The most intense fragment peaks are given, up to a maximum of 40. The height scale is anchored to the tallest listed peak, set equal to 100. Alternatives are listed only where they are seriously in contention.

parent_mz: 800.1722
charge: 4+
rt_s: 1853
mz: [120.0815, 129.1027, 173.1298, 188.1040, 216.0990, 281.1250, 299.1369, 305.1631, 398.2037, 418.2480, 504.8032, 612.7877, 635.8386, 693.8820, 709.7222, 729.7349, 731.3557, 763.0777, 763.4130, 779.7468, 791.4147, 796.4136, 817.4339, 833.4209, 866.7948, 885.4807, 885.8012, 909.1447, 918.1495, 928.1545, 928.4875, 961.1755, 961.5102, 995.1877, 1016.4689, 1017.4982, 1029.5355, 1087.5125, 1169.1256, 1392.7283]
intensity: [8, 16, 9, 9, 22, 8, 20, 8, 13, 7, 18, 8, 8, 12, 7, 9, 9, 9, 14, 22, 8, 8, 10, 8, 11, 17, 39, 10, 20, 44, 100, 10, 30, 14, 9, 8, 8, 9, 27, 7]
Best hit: NTTVGAGFLPAHLRPIAGSLHANGNPWSGER
Assignment confidence: high
Observed mass: 3196.660 Da; Stretches of unproven order: N1-T2, G7-F8, P10-A11, H12-P15, I16-L20, N23-N25, P26-R31
Annotated peaks:
- y6, 731.3557
- y9, 1016.4689
- y10, 1087.5125
- y11++, 612.7877
- y16++, 833.4209
- y22++, 1169.1256
- y22+++, 779.7468
- y23+++, 817.4339
- y25+++, 885.4807
- y26+++, 909.1447
- y27+++, 928.1545
- y28+++, 961.1755
- b2, 216.0990
- b11, 1029.5355
- b3-H2O, 299.1369
- b4-H2O, 398.2037
- a2, 188.1040
- imm F, 120.0815
- y27+++ isotope, 928.4875
- y28+++ isotope, 961.5102

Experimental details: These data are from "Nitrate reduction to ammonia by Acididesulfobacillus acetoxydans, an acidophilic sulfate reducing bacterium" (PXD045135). Sample: Acididesulfobacillus acetoxydans. Sample details: strain: DSM 29876; material: cells; medium: anoxic basal medium with glycerol and yeast extract; time: mid-exponential phase; treatment: sulfate as electron acceptor (20 mM sulfate). The digestion used trypsin. Mass spectrometer Orbitrap Exploris 480, fragmentation HCD.